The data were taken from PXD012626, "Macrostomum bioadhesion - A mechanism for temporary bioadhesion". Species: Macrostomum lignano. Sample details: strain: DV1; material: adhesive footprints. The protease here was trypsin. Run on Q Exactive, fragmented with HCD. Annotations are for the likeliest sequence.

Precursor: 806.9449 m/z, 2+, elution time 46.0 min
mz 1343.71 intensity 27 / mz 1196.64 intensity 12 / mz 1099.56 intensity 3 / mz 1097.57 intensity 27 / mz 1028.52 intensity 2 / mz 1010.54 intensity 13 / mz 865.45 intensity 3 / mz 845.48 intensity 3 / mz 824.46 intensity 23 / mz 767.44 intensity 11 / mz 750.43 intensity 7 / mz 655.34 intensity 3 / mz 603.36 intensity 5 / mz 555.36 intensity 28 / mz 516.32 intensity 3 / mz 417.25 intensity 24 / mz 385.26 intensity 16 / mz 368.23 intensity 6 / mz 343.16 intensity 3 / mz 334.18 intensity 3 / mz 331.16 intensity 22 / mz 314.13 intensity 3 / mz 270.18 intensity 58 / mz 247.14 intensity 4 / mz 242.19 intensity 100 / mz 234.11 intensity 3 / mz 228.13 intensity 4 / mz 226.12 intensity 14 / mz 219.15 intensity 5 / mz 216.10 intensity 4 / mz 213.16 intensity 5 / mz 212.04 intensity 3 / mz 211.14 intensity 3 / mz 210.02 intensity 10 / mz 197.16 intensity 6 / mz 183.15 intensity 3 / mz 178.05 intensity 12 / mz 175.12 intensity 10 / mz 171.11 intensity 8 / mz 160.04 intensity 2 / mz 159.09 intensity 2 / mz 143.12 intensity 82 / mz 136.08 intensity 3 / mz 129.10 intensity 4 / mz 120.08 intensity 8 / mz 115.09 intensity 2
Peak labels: 175.12 -> y(1) +R | 385.26 -> y(3) +PI | 555.36 -> y(5) +GI | 767.44 -> y(7) +PD | 824.46 -> y(8) +G | 1010.54 -> y(9) +W | 1097.57 -> y(10) +S | 1196.64 -> y(11) +V | 1343.71 -> y(12) +F | 171.11 -> b(1) +[Carbamidomethyl]-L | 270.18 -> b(2) +V | 417.25 -> b(3) +F | 516.32 -> b(4) +V | 368.23 -> y(3)-17 | 143.12 -> a(1) | 242.19 -> a(2) | 183.15 -> int IP-28 | 211.14 -> int IP | 219.15 -> int VF-28 | 247.14 -> int VF | 334.18 -> int FVS | 120.08 -> immonium F | 159.09 -> immonium W
Call: [Carbamidomethyl]-LVFVSWGPDGIPIR (prob. 0.85)
Mods: carbamidomethylation on the N-terminus; Monoisotopic mass: 1611.8773 Da; Error: -1.3 ppm; Measured neutral mass: 1611.875 Da